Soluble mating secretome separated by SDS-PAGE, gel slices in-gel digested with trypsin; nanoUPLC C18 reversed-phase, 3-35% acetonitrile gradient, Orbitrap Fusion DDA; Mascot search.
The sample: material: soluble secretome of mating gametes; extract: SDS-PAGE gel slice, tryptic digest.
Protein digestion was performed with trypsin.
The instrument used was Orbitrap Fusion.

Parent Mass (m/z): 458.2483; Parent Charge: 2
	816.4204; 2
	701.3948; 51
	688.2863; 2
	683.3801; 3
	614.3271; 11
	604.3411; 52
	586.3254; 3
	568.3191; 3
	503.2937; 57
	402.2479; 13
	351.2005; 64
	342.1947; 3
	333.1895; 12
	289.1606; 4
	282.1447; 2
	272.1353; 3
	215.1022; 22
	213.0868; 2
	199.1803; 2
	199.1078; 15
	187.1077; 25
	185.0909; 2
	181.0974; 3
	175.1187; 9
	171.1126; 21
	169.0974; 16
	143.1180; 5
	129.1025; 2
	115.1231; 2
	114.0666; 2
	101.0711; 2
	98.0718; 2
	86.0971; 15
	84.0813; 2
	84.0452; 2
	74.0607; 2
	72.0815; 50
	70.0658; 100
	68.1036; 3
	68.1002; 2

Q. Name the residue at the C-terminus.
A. R = arginine.

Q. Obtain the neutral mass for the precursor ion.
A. It is 914.482 Da, since (m/z − 1.00728) × 2 gives that value.

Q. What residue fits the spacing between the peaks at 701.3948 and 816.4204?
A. The peaks are 115.0256 apart, matching aspartate (D) with residue mass 115.0269.

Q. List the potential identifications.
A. VDPTTLNR
Assignment confidence: 0.99
Not ruled out: none

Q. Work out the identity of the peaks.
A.
70.0658	immonium P
351.2005	y6^2
503.2937	y4
604.3411	y5
701.3948	y6
72.0815	immonium V
187.1077	a2
215.1022	b2
171.1126	internal PT-CO
86.0971	immonium L/I
199.1078	internal PT
402.2479	y3
175.1187	y1
289.1606	y2
586.3254	y5-H2O
683.3801	y6-H2O
181.0974	internal PT-H2O
342.1947	y6-H2O^2
272.1353	y2-NH3
816.4204	y7
185.0909	internal DP-CO
74.0607	immonium T
213.0868	internal DP

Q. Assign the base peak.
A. Ion immonium P is the peak at m/z 70.0658: the immonium ion of proline.

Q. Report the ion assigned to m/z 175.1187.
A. m/z 175.1187 is identified as y1, representing the last residue (R), charge 1+.

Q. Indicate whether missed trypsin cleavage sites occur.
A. No site was missed.